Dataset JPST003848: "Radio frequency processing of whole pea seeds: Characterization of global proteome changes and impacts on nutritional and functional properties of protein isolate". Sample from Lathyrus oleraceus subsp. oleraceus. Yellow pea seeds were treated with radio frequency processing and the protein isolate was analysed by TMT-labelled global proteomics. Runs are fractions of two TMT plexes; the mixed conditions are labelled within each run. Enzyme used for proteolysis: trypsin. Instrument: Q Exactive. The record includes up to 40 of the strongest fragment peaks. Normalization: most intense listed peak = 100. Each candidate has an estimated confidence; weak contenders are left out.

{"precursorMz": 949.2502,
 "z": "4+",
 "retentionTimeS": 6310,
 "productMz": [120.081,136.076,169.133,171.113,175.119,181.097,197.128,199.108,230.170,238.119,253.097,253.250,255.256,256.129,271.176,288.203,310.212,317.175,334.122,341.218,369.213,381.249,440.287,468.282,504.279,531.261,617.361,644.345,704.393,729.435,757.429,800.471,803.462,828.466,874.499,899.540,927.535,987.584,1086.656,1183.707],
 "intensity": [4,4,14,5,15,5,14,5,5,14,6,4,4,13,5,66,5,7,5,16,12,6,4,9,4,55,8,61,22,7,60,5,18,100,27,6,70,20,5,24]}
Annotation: 828.466 = b6 | 927.535 = b7 | 288.203 = y2 | 644.345 = b4 | 757.429 = b5 | 531.261 = b3 | 874.499 = y8 | 1183.707 = y11 | 704.393 = y6 | 987.584 = y9 | 803.462 = y7 | 175.119 = y1 | 238.119 = internal PTG-18 | 169.133 = internal VP-28 | 197.128 = internal VP | 256.129 = internal PTG | 369.213 = internal AVPT | 468.282 = internal PTGIV | 617.361 = y5 | 729.435 = a5 | 899.540 = a7 | 381.249 = internal IAVP | 230.170 = whole tag | 171.113 = internal AV | 181.097 = internal PT-18 | 800.471 = a6 | 334.122 = internal WM(+15.99) | 199.108 = internal PT | 310.212 = internal PVI | 271.176 = y2-17 | 1086.656 = y10 | 504.279 = y4 | 120.081 = immonium F | 136.076 = immonium Y
Ranking:
- (+229.16)-EGDIIAVPTGIVFWM(+15.99)YNDQDTPVIAVSLTDIR [probable, 90%]
Modified residues: a TMT 6/10/11-plex tag on the N-terminus and oxidation on M15
Theoretical neutral mass: 3792.9487 Da
Precursor mass error: +6.1 ppm
Explained intensity: 94%
Cleavages seen: 15 of 31
Residues whose order the peaks leave open: E1-D3, P8-T21, T29-D30